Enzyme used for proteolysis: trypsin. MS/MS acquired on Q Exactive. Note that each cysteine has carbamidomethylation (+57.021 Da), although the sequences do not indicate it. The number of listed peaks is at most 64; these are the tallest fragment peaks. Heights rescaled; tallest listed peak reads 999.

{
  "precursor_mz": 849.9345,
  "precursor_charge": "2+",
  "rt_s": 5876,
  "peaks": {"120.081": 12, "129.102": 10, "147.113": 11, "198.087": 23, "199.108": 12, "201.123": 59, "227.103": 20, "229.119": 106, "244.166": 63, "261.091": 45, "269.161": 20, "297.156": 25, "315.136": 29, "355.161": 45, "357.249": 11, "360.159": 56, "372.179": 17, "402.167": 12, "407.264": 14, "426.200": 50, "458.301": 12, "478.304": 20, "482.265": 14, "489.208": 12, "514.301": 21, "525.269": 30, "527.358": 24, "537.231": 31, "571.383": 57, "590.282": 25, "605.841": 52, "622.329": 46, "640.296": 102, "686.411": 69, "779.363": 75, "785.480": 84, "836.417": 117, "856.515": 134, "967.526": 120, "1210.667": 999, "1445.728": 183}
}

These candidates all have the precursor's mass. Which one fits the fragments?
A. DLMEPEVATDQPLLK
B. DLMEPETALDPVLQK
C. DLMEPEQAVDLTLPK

Choose C, DLMEPEQAVDLTLPK.

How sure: confident, 99%
Explained peaks: y1 +K (147.113) | y2 +P (244.166) | y3 +L (357.249) | y4 +T (458.301) | y5 +L (571.383) | y6 +D (686.411) | y7 +V (785.480) | y8 +A (856.515) | y11 +PEQ (1210.667) | y11²⁺ (605.841) | b2 +DL (229.119) | b3 +M (360.159) | b4 +E (489.208) | y1-H2O (129.102) | a2 (201.123) | internal EP-CO (199.108) | internal EP (227.103) | internal ME (261.091) | internal PEQ (355.161) | internal PEQA (426.200) | internal PEQAV (525.269) | internal PEQAVD (640.296)